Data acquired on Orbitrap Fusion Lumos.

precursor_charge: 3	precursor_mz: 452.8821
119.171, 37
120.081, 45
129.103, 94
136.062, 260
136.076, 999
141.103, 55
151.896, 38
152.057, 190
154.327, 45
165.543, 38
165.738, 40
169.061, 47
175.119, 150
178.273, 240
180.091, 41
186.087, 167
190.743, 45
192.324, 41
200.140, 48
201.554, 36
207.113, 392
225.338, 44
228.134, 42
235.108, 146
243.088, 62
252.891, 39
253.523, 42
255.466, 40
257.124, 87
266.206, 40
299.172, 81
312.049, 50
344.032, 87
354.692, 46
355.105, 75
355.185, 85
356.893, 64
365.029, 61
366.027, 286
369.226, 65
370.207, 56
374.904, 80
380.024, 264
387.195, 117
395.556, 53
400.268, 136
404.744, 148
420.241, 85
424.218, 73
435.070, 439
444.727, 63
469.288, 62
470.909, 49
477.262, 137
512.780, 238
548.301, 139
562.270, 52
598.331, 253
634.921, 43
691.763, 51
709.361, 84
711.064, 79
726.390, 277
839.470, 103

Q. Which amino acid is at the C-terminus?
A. Arginine (R).

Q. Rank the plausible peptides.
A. YAANLQES(ph)PKR 99%

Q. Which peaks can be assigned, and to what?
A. 136.076 -> immonium Y | 175.119 -> y(1) | 186.087 -> int. AN | 200.140 -> int. NL-CO | 207.113 -> a(2) | 228.134 -> int. NL | 235.108 -> b(2) | 257.124 -> int. AAN | 299.172 -> int. ANL | 370.207 -> int. AANL | 400.268 -> y(3) | 420.241 -> y(7)-H3PO4 2+ | 469.288 -> y(4)-H3PO4 | 477.262 -> y(8)-H3PO4 2+ | 512.780 -> y(9)-H3PO4 2+ | 548.301 -> y(10)-H3PO4 2+ | 598.331 -> y(5)-H3PO4 | 726.390 -> y(6)-H3PO4 | 839.470 -> y(7)-H3PO4

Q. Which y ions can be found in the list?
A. y1 and y3.